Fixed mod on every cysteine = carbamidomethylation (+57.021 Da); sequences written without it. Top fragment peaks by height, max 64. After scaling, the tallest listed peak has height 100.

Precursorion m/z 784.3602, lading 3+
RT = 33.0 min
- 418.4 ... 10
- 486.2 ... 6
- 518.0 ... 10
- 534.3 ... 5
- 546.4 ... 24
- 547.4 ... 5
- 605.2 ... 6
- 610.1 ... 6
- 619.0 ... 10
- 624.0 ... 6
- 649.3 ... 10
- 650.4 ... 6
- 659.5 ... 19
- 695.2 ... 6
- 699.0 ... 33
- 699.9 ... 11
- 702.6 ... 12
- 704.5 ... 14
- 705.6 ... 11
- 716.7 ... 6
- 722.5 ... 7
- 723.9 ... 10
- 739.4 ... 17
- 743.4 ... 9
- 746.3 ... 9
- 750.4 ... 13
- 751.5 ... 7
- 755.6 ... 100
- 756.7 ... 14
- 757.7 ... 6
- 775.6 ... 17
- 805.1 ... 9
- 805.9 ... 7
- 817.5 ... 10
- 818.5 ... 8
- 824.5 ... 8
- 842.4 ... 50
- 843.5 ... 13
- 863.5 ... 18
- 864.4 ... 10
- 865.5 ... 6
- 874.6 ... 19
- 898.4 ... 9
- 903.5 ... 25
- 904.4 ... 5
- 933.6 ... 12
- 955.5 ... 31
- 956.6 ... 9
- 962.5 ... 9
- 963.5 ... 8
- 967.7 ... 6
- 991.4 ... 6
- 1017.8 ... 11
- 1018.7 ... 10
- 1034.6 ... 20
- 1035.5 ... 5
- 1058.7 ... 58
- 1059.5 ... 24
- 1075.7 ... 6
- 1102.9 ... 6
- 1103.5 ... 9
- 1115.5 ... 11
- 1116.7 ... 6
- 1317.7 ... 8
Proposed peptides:
  GELGEADAVLCMACGDGVQTVAK	0.99
Theoretical neutral mass: 2350.0603 Da
Mass error: -0.7 ppm
Share of listed intensity explained: 65%
Protein's organism: Eubacterium limosum
Observed mass: 2350.059 Da
Order taken from the database: G1-E5, D7-A8, G17-V18, T20-K23
Marked peaks:
ion	m/z
y4	418.4
y5	546.4
y7	702.6
y8	817.5
y9	874.6
y10	1034.6
y10^2	518.0
y12^2	619.0
y13^2	699.0
y14^2	755.6
y15^2	805.1
y17^2	898.4
y18^2	933.6
b5	486.2
b8	743.4
b9	842.4
b10	955.5
b11	1115.5
b12^2	624.0
b13	1317.7
b13^2	659.5
b14^2	739.4
b18^2	903.5
b19^2	967.7
b9-18	824.5
b21-18^2	1058.7
y5+i	547.4
b9+i	843.5
b10+i	956.6
y10+i	1035.5
b11+i	1116.7

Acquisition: The material is from Eubacterium limosum. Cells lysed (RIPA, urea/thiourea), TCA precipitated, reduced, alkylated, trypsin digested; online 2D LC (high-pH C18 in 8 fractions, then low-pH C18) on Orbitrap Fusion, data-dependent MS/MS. Conditions of this sample: strain: ATCC 8486; genome: CP019962.1; material: cells; treatment: gamma-butyrobetaine as growth substrate; dose: 50 mM; medium: defined anaerobic low salt medium. Digestion protease: trypsin. For these measurements the instrument was Orbitrap Fusion. MS2 resolution: low (0.5 m/z tolerance).